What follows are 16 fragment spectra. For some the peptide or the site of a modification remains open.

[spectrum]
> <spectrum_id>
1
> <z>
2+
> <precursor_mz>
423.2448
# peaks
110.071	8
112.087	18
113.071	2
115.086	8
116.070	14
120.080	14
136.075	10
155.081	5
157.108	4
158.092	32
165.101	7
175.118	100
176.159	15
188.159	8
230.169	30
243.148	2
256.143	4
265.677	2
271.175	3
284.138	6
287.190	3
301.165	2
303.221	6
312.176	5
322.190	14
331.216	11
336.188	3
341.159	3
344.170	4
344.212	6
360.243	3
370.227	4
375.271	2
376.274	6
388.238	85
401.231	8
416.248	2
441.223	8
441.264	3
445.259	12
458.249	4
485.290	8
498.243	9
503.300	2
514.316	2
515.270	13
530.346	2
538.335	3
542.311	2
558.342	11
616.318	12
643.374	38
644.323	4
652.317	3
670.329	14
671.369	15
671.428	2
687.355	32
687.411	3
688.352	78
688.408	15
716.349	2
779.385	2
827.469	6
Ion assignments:
y1	175.118
y2	331.216
y3	388.238
y4	445.259
b1	287.190
b2	344.212
b3	401.231
b4	458.249
b5	515.270
b6	671.369
b6++	336.188
y1-H2O	157.108
y1-NH3	158.092
y3-H2O	370.227
a6	643.374
imm(R-NH3)	112.087
cleaved tag	230.169
Likeliest peptide: [TMT6plex]-GGGGGRR
Est. probability: 0.55
Observed mass: 844.475 Da

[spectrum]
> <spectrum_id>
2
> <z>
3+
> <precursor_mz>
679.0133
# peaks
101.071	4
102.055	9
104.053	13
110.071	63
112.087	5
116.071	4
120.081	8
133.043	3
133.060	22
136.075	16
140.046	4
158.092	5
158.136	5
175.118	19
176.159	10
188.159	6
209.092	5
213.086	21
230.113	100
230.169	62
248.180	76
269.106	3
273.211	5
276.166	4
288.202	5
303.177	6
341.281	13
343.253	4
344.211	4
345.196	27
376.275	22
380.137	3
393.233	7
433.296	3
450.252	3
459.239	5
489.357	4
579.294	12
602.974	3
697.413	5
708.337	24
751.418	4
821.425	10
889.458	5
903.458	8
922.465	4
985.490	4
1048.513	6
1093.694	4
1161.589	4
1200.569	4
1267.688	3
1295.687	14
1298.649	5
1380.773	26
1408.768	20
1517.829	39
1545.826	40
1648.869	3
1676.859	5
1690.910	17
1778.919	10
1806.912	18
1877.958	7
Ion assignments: -
Likeliest peptide: unknown
Observed mass: 2034.018 Da

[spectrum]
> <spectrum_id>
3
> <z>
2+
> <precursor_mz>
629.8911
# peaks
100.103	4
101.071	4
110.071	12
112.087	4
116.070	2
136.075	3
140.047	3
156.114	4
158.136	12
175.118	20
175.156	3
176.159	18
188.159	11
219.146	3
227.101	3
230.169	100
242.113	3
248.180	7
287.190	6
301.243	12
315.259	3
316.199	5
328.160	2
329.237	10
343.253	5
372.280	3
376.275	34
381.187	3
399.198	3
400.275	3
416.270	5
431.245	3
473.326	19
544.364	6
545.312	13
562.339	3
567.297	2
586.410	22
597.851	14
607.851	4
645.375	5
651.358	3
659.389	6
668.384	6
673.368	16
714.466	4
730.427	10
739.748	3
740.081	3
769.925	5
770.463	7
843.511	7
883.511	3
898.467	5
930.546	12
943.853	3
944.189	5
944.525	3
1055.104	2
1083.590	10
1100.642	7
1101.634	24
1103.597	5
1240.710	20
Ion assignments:
y1	376.275
y3	586.410
y4	714.466
y5	843.511
y6	930.546
b1	329.237
b2	416.270
b3	545.312
b4	673.368
b6	883.511
a1	301.243
a4	645.375
imm(Q)	101.071
cleaved tag	230.169
Likeliest peptide: [TMT6plex]-VSEQPLK[TMT6plex]
Est. probability: 0.75
Observed mass: 1257.768 Da

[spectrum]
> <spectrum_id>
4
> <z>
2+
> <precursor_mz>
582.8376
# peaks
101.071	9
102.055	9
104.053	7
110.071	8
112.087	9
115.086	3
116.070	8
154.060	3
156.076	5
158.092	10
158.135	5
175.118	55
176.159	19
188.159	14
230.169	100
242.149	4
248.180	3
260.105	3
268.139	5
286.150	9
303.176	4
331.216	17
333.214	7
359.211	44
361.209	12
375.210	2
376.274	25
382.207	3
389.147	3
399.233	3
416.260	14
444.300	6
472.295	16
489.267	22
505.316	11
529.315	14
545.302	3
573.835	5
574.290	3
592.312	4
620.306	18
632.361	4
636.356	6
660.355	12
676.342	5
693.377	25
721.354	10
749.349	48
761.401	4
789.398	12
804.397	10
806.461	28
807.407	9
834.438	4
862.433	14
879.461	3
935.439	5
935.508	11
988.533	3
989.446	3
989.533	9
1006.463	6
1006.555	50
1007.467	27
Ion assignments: -
Likeliest peptide: not identified
Observed mass: 1163.661 Da

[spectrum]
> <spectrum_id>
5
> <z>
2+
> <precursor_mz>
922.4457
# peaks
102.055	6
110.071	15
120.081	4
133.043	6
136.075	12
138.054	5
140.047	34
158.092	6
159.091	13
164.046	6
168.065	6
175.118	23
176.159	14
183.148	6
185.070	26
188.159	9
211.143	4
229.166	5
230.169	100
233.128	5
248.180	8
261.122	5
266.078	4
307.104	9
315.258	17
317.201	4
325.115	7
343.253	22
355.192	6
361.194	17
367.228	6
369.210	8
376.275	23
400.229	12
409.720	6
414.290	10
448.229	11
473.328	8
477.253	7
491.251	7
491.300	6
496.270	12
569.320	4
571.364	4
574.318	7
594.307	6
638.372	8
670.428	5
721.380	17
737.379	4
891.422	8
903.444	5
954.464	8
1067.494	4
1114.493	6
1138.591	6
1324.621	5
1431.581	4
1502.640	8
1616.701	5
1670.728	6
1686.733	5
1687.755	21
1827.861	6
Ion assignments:
y1	175.118
y3	448.229
y8	891.422
b1	343.253
b2	414.290
b3	574.318
b4	737.379
b8	1067.494
y1-NH3	158.092
a1	315.258
imm(E)	102.055
imm(C(cam))	133.043
imm(Y)	136.075
imm(W)	159.091
cleaved tag	230.169
Likeliest peptide: [TMT6plex]-LAC[Carbamidomethyl]YSEGGISEWSR
Est. probability: 0.95
Monoisotopic mass: 1842.8773 Da
Share of listed intensity explained: 37%
Bonds covered: 8 of 13
Organism: Nematostella vectensis
Observed mass: 1842.877 Da

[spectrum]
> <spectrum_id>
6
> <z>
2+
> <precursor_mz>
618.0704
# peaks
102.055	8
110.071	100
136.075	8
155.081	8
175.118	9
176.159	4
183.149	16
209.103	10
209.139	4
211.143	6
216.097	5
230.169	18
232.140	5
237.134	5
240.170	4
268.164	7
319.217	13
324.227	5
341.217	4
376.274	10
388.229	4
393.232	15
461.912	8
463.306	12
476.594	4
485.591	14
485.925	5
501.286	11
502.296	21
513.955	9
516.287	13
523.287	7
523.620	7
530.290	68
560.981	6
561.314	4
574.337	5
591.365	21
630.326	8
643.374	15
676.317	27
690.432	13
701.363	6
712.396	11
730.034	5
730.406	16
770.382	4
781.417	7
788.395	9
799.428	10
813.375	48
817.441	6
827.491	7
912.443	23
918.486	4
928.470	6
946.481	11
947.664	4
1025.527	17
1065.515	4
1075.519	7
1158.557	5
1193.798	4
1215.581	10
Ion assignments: -
Likeliest peptide: unidentified
Observed mass: 1234.126 Da

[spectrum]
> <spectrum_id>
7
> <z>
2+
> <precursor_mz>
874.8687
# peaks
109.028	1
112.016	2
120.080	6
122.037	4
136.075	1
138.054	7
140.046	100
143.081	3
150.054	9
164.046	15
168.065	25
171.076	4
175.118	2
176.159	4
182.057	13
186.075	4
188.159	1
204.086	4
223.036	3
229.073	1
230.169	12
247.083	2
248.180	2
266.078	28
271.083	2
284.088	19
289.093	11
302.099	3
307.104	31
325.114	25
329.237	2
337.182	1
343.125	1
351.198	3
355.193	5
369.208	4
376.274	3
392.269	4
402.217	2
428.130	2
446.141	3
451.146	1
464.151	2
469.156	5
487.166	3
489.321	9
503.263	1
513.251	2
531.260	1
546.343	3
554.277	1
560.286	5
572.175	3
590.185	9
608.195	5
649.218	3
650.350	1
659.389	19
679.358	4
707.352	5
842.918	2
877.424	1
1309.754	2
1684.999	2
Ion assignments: -
Likeliest peptide: unidentified
Observed mass: 1747.723 Da

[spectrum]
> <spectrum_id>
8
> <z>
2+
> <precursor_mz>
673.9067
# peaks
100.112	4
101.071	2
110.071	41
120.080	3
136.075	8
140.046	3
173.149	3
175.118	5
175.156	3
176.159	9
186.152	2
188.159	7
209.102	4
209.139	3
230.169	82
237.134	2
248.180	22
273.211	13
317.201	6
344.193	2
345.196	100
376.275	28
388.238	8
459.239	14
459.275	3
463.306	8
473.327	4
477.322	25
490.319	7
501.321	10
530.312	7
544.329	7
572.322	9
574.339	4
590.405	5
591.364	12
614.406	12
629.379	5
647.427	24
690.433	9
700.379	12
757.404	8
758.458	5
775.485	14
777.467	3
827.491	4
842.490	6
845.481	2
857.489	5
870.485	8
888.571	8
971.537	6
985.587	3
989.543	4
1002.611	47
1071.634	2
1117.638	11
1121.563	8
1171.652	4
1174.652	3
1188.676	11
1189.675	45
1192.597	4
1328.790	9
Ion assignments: -
Likeliest peptide: not identified
Observed mass: 1345.799 Da

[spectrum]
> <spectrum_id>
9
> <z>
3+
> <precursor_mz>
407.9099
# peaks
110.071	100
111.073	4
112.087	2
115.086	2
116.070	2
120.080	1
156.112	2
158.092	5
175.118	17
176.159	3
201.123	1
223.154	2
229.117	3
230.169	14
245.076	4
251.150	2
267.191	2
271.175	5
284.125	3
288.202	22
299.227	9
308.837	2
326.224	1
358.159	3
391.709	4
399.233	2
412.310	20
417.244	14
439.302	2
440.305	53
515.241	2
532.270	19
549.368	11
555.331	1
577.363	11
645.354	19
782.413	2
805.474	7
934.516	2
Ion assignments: -
Likeliest peptide: unidentified
Observed mass: 1220.708 Da

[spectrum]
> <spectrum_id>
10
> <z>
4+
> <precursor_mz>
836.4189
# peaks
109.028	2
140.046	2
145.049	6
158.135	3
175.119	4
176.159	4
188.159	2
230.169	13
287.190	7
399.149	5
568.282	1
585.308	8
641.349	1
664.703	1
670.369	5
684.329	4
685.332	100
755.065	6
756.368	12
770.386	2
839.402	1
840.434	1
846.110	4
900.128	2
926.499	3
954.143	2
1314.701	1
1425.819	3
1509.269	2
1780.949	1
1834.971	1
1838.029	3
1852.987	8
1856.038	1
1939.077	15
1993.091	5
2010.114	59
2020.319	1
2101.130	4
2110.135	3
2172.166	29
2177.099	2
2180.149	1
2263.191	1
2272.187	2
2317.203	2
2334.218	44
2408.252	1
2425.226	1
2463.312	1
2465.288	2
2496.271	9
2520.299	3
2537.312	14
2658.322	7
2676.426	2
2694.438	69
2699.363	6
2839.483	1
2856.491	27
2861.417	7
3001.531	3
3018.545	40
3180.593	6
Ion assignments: -
Likeliest peptide: unidentified
Observed mass: 3341.646 Da

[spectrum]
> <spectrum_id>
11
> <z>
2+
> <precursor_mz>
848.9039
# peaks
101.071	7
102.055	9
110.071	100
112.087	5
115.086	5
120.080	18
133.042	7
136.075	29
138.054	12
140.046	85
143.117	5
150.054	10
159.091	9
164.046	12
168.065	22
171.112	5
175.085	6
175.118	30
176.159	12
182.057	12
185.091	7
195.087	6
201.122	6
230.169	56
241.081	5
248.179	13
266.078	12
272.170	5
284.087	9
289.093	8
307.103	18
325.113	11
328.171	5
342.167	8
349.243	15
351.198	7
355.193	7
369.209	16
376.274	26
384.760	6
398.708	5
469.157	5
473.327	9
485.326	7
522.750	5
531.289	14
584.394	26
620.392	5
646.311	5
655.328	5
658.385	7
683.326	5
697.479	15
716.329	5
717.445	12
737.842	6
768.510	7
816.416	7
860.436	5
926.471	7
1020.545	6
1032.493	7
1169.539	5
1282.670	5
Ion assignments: -
Likeliest peptide: unassigned
Observed mass: 1695.793 Da

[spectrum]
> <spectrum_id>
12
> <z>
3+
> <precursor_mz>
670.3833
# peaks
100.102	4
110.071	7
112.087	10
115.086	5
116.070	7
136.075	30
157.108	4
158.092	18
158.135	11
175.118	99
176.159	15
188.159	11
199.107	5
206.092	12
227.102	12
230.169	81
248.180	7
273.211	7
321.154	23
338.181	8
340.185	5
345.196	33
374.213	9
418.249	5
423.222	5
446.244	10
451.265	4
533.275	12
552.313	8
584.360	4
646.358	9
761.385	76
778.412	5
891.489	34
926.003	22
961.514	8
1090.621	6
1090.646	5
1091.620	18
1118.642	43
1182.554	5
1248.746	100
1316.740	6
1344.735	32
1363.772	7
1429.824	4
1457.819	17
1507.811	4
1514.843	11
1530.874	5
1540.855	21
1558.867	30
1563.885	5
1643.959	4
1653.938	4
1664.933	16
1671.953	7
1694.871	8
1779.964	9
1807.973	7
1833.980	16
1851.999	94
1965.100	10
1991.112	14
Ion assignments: -
Likeliest peptide: unassigned
Observed mass: 2008.128 Da

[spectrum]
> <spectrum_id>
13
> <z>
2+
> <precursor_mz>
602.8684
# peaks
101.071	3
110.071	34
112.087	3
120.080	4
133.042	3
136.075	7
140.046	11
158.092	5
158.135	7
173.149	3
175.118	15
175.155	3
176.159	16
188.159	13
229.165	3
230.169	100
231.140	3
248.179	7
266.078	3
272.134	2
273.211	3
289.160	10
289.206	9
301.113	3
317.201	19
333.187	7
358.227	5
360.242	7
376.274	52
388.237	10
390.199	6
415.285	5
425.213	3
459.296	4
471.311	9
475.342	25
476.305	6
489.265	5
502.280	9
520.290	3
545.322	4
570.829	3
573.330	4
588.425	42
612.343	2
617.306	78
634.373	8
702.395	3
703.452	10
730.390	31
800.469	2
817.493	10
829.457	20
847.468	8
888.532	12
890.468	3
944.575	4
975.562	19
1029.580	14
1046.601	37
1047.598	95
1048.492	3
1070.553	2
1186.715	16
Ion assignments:
y1	376.274
y2	475.342
y3	588.425
y4	703.452
y5	817.493
y6	888.532
b1	317.201
b2	388.237
b3	502.280
b4	617.306
b5	730.390
b6	829.457
y5-NH3	800.469
a1	289.206
a2	360.242
a5	702.395
int. AND	301.113
cleaved tag	230.169
Likeliest peptide: [TMT6plex]-SANDIVK[TMT6plex]
Est. probability: 0.95
Monoisotopic mass: 1203.7229 Da
Share of listed intensity explained: 51%
Bonds covered: 6 of 6
Organism: Nematostella vectensis
Observed mass: 1203.722 Da

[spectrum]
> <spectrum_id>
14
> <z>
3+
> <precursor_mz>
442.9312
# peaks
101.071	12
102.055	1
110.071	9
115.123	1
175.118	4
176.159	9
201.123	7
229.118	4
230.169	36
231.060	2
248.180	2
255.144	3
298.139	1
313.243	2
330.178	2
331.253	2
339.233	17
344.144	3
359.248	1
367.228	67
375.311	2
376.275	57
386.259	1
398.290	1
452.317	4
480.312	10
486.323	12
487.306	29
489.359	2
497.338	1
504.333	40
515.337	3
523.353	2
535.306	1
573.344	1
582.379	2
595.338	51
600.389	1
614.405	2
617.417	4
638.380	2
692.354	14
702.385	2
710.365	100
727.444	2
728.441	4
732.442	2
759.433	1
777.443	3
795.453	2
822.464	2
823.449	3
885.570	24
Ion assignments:
y1	376.275
y2	504.333
y3	617.417
y4	732.442
b1	367.228
b2	480.312
b3	595.338
b4	710.365
b5	823.449
y1-NH3	359.248
y2-H2O	486.323
y2-NH3	487.306
y3-NH3	600.389
b4-H2O	692.354
a1	339.233
a2	452.317
a5	795.453
int. LD-CO	201.123
int. LD	229.118
int. DD	231.060
int. LDD	344.144
imm(Q)	101.071
imm(H)	110.071
cleaved tag	230.169
Likeliest peptide: [TMT6plex]-HLDDLQK[TMT6plex]
Est. probability: 0.95
Monoisotopic mass: 1325.7709 Da
Share of listed intensity explained: 85%
Bonds covered: 6 of 6
Organism: Nematostella vectensis
Observed mass: 1325.772 Da

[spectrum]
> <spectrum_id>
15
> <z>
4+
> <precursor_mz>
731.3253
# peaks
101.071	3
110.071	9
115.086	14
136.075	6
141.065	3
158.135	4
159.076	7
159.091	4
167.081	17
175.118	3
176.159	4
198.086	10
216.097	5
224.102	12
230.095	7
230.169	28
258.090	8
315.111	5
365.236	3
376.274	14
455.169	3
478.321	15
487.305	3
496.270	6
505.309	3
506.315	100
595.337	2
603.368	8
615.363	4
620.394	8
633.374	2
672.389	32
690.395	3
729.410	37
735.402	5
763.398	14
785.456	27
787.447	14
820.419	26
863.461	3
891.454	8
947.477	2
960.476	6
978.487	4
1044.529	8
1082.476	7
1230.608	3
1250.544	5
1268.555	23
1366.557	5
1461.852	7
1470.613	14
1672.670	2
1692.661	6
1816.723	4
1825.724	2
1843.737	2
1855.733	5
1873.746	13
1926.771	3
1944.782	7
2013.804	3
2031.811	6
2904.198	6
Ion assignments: -
Likeliest peptide: not identified
Observed mass: 2921.272 Da

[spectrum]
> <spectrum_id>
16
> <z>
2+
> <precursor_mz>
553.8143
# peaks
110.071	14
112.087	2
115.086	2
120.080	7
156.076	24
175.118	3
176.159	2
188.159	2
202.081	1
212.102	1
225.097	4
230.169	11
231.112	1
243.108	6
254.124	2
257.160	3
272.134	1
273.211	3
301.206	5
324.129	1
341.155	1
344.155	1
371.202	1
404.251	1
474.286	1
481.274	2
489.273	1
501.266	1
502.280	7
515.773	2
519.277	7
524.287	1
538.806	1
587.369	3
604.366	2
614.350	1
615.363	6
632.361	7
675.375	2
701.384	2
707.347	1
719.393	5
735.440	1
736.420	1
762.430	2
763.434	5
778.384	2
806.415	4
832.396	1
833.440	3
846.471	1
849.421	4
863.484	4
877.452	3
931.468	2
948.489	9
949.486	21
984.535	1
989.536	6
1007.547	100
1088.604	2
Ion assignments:
y6	675.375
y7	806.415
b1	301.206
b3	519.277
b4	632.361
b5	719.393
b6	833.440
b7	989.536
y2-NH3	257.160
y3-NH3	371.202
b3-H2O	501.266
b4-H2O	614.350
b5-H2O	701.384
a1	273.211
a2	404.251
a4	604.366
imm(R-NH3)	112.087
cleaved tag	230.169
Likeliest peptide: [TMT6plex]-AMSLSNRV
Est. probability: 0.98
Monoisotopic mass: 1105.6117 Da
Share of listed intensity explained: 21%
Bonds covered: 7 of 7
Organism: Nematostella vectensis
Observed mass: 1105.614 Da

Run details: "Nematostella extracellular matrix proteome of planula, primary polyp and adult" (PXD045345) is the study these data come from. The sample under study is from Nematostella vectensis. Protease for the digest: trypsin. Measurements were performed with Q Exactive as the instrument.